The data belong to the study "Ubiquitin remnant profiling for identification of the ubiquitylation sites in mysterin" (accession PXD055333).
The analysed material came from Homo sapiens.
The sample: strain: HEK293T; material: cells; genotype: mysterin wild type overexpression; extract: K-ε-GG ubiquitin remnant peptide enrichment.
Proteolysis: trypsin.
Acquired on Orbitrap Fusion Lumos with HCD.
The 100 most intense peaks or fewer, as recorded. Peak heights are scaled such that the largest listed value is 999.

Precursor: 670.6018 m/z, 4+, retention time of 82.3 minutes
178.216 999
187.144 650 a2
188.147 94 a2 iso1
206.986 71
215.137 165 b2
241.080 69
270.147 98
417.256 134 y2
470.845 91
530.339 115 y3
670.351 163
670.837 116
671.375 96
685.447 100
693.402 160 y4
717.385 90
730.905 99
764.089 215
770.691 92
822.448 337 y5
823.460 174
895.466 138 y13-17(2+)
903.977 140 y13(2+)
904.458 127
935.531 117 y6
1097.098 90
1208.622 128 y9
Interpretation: TISSLEEIVEK[+114.0429]QGDTIEYLK[+114.0429]R
Chance of being right: 0.35
Neutral mass: 2678.378 Da